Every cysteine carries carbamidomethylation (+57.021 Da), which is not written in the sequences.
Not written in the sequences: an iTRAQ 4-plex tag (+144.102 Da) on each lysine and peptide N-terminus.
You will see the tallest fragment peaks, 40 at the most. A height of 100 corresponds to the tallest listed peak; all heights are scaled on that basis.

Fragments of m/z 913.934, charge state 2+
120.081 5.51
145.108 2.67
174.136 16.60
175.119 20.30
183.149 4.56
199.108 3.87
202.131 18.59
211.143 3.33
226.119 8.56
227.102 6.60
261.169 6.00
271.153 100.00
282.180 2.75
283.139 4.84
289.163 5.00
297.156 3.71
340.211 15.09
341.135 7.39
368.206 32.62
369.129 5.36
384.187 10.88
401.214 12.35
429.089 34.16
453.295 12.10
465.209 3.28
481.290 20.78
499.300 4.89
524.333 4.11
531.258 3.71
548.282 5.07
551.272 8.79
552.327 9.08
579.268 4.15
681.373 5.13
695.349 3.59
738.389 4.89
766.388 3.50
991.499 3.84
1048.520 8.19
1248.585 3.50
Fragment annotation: y1 (175.12), y3 (401.21), y4 (548.28), y5 (695.35), y6 (766.39), y8 (991.50), y9 (1048.52), b1 (202.13), b2 (369.13), b4 (579.27), y3-NH3 (384.19), y4-NH3 (531.26), b2-H3PO4 (271.15), b3-H3PO4 (368.21), b4-H3PO4 (481.29), b5-H3PO4 (552.33), b7-H3PO4 (738.39), a1 (174.14), a2 (341.14), a4 (551.27), PL-CO internal (183.15), PE-CO internal (199.11), PL internal (211.14), PQ internal (226.12), PE internal (227.10), PLA internal (282.18), GPQ internal (283.14), PQA internal (297.16), immonium F (120.08), intact tag (145.11)
Shortlist:
- GS[+79.9663]PLAEGPQAFFPER (confidence 99%)
Modifications: phosphorylation on S2; Cleavages seen: 10 of 14; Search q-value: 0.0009; Source protein: RelA-associated inhibitor (PPP1R13L, Q8WUF5); Location: 186-200

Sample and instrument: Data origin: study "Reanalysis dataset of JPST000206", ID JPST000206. In terms of species, the sample is from Homo sapiens. Conditions of this sample: strain: HCT116; material: cells; extract: IMAC phosphopeptide enrichment; itraq mix: metastatic clone (116, 117) and non-metastatic parent clone (114, 115). Digested with trypsin. Acquired on LTQ Orbitrap Velos.